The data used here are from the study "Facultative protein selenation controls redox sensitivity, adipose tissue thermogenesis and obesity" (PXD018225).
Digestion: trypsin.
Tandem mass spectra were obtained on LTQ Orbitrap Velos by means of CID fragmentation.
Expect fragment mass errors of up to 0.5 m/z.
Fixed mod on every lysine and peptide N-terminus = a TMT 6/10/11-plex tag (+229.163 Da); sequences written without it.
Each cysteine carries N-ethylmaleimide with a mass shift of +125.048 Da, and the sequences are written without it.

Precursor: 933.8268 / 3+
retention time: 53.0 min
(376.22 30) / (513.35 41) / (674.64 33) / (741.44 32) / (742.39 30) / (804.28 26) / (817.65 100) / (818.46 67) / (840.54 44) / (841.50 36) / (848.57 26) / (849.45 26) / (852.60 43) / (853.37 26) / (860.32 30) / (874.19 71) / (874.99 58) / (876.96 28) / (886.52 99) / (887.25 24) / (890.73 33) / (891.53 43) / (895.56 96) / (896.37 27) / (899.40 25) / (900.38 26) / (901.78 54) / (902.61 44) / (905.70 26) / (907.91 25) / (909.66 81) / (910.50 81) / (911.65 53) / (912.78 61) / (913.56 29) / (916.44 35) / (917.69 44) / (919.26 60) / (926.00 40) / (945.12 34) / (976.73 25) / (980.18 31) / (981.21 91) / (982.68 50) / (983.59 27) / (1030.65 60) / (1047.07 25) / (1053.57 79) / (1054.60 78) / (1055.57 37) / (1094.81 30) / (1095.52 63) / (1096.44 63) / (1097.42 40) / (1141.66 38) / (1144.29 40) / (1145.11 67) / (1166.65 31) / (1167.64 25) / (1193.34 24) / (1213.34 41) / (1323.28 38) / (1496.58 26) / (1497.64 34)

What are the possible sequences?
SQSSNDTFPTAMHIAAAVEVHK (very strong)

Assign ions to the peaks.
376.22 y1 +K
513.35 y2 +H
741.44 y4 +EV
840.54 y5 +V
982.68 y7 +AA
1053.57 y8 +A
1166.65 y9 +I
804.28 y13++
852.60 y14++ +P
926.00 y15++ +F
976.73 y16++ +T
848.57 b6
1096.44 b8 +TF
1496.58 b12
817.65 b13++ +H
874.19 b14++ +I
909.66 b15++ +A
945.12 b16++ +A
1094.81 b19++ +AVE
1144.29 b20++ +V
900.38 b15-H2O++
983.59 y7 M+1
1097.42 b8 M+1
1167.64 y9 M+1

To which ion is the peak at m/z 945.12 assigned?
m/z 945.12, ion b16++, the first 16 residues (SQSSNDTFPTAMHIAA), charge 2+.

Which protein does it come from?
Fumarate hydratase, mitochondrial (Fh, P97807), residues 181 to 202.

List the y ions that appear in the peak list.
y1, y2, y4, y5, y7, y8, y9, y13, y14, y15 and y16.

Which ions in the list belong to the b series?
b6, b8, b12, b13, b14, b15, b16, b19 and b20.